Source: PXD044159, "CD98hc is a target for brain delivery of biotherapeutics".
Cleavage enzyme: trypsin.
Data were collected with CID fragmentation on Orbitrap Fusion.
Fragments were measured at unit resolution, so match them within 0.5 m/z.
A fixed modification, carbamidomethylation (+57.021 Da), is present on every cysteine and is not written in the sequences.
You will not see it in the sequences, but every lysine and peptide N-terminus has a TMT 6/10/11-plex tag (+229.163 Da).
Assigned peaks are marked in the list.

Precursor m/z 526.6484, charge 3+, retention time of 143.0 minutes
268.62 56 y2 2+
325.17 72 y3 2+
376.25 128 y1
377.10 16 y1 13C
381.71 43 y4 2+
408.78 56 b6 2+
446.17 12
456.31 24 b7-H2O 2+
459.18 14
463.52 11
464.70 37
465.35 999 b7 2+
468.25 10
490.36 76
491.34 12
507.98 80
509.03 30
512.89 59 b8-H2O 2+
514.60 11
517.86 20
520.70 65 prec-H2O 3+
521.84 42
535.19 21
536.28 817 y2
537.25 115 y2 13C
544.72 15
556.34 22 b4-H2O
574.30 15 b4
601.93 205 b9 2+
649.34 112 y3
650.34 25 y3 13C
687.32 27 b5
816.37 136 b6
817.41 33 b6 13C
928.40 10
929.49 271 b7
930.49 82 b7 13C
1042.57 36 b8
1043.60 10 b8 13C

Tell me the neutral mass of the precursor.
The expression (m/z − 1.00728) × 3 evaluates to 1576.923 Da.

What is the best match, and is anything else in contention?
SSGLLELICK, 99%

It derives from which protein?
Calcium homeostasis modulator protein 5 (CALHM5, Q8N5C1), residues 134 to 143.